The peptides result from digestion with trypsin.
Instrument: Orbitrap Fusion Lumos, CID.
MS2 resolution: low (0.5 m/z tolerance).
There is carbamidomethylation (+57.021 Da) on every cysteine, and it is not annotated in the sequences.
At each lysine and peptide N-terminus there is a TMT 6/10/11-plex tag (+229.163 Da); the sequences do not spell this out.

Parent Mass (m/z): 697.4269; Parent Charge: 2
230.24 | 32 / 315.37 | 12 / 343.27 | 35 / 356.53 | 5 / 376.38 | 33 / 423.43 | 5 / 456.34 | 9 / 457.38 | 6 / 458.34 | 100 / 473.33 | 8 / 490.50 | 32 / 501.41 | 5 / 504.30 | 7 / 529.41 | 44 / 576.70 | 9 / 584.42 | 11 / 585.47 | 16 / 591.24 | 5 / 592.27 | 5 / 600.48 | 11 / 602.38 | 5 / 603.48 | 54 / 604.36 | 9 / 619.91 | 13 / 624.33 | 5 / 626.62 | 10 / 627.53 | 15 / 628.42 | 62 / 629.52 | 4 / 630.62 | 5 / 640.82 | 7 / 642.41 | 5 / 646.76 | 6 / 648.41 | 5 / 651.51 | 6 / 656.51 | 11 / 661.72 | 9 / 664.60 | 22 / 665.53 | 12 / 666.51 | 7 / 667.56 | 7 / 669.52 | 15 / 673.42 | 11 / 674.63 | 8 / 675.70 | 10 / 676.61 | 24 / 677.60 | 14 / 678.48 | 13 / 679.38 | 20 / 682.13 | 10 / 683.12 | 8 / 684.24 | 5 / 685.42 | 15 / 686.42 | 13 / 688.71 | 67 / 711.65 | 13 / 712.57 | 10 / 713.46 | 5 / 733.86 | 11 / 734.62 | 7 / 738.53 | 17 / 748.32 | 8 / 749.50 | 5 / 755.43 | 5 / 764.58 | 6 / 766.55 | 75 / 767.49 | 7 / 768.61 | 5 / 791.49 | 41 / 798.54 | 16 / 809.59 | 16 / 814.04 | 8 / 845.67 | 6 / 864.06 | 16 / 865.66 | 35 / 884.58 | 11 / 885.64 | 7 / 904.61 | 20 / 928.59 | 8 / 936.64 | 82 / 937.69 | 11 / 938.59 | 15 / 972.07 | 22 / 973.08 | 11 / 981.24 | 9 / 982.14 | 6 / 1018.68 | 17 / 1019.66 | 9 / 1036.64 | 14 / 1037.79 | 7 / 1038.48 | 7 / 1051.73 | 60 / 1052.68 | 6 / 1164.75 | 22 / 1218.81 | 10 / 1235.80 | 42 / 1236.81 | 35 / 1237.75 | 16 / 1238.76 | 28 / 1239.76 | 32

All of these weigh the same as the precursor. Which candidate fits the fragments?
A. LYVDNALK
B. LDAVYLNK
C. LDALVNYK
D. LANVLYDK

Select B (LDAVYLNK). The counts of b and y ions that match are 5 for A, 14 for B, 9 for C and 7 for D.

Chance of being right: 99%
Fragment matches: a1 at 315.37, b1 at 343.27, y1 at 376.38, b2 at 458.34, y2-17 at 473.33, y2 at 490.50, a3 at 501.41, b3 at 529.41, y3-18 at 585.47, a4 at 600.48, y3 at 603.48, y3 isotope at 604.36, b4 at 628.42, b4 isotope at 629.52, parent-18^2 at 688.71, y4 at 766.55, y4 isotope at 767.49, b5 at 791.49, y5 at 865.66, b6 at 904.61, y6 at 936.64, y6 isotope at 937.69, b7 at 1018.68, b7 isotope at 1019.66, y7 at 1051.73, y7 isotope at 1052.68